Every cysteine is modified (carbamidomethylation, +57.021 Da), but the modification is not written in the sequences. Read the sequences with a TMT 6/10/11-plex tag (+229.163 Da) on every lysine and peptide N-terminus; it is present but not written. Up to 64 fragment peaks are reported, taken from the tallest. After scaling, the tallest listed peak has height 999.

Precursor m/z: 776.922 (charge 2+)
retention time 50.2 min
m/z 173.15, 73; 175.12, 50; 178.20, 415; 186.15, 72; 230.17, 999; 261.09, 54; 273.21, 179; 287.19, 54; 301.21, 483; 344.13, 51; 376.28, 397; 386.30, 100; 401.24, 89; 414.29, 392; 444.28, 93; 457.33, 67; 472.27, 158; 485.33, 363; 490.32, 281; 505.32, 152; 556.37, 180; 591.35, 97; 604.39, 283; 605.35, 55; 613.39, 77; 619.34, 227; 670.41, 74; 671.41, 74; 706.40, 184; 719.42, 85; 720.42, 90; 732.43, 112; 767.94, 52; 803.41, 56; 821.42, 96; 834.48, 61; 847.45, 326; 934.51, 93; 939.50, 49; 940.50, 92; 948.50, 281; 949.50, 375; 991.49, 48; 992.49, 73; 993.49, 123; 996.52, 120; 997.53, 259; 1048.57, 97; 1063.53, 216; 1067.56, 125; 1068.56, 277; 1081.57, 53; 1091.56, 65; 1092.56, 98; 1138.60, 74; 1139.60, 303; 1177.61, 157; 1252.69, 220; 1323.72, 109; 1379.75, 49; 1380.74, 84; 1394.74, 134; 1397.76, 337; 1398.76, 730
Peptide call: GNAFLDTDNK
Assignment confidence: 0.99
PTMs: only the fixed ones
Chemical formula: C62[13C]8H111N15[15N]2O22
Monoisotopic mass: 1551.8299 Da
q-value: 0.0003
Protein match: HMW kininogen-II (Kng2, Q6S9I3)
Precursor neutral mass: 1551.829 Da
Residues whose order the peaks leave open: none
Fragment assignments:
intact tag: 230.17
b1: 287.19
y1: 376.28
b2: 401.24
a3: 444.28
b3: 472.27
y2: 490.32
a4: 591.35
y3: 605.35
b4: 619.34
y4: 706.40
b5: 732.43
y5-H2O: 803.41
y5: 821.42
b6: 847.45
y6: 934.51
b7: 948.50
b8: 1063.53
y7: 1081.57
Apparently also in the isolation window: ALAAGGYDVEK, 2+, precursor 776.44. Ions: b2 414.29, b3 485.33, y2 505.32, b4 556.37, y3 604.39, b5 613.39, b6 670.41, y4 719.42, y6 939.50, y7 996.52, y8 1067.56, y9 1138.60

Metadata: Organism: Mus musculus. Sample details: run type: fraction series; material: liver; genotype: Hlcs floxed; time: 24 h fasted; tmt mix: eGFP-injected control and iCre-injected Hlcs liver knockout; fraction: 3. Digestion: trypsin. Instrument = Orbitrap Fusion Lumos; fragmentation = HCD.